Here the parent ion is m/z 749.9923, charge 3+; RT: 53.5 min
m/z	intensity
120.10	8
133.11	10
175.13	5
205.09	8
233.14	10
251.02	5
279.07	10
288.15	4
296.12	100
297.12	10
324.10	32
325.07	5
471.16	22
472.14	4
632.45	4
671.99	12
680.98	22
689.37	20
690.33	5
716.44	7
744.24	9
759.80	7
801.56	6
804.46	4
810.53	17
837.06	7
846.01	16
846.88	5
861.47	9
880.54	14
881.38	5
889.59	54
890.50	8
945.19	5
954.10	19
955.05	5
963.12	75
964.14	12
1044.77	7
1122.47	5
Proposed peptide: C[Carbamidomethyl]YFSATSAHTC[Carbamidomethyl]TGDGGGMVLR
Probability: 99%
Precursor error: +1.9 ppm
Matched intensity: 83%
Fragment assignments: a2 (296.12); y19^2 (963.12); y18^2 (889.59); b2 (324.10); y13^2 (680.98); b3 (471.16); y7 (689.37); y19-H2O^2 (954.10); y16^2 (810.53); y17^2 (846.01); y18-H2O^2 (880.54); y13-H2O^2 (671.99); a1 (133.11); parent-H2O^3 (744.24); y9 (861.47); immonium F (120.10); y15^2 (759.80); y14^2 (716.44); y20^2 (1044.77); y16-H2O^2 (801.56); y11 (1122.47); y1 (175.13); y7 iso1 (690.33); y6 (632.45); y8 (804.46); b3 iso1 (472.14)

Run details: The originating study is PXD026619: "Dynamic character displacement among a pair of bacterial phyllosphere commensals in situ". The study covers Rhizobium sp. Leaf68 and Sphingomonas sp. Leaf257. Two leaf commensal bacteria, Sphingomonas Leaf257 and Rhizobium Leaf68, were recovered from Arabidopsis phyllosphere after mono- or co-colonization and their proteomes compared. Growth on agar served as a reference to in planta conditions. The aim was to test whether co-occurrence shifts proteome allocation. The peptides result from digestion with trypsin. Precursors were fragmented using HCD; instrument: Orbitrap Fusion. Fragment m/z values are accurate only to about 0.5.